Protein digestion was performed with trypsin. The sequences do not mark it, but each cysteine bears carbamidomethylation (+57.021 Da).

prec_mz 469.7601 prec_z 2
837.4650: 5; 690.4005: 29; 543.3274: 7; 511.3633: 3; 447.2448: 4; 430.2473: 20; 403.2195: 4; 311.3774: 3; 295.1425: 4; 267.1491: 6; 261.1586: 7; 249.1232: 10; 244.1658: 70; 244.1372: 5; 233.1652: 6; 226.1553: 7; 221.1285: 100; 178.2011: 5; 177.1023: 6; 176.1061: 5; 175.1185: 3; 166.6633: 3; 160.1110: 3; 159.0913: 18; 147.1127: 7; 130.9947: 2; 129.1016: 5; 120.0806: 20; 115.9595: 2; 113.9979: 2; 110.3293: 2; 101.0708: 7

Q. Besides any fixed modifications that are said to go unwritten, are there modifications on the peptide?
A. No.

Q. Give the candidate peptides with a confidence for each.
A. TFFLWPK, 99%

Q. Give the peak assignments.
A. 147.1127 y(1); 244.1658 y(2); 430.2473 y(3); 543.3274 y(4); 690.4005 y(5); 837.4650 y(6); 249.1232 b(2); 129.1016 y(1)-18; 226.1553 y(2)-18; 221.1285 a(2); 233.1652 internal FL-28; 261.1586 internal FL; 267.1491 internal FF-28; 295.1425 internal FF; 120.0806 immonium F; 159.0913 immonium W

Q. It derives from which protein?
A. Nucleolar pre-ribosomal-associated protein 2 (URB2, P47108), residues 107 to 113.

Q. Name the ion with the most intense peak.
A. That peak, m/z 221.1285, is a(2): the first 2 residues (TF), charge 1+, minus CO.

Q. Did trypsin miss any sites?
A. Missed cleavages: none.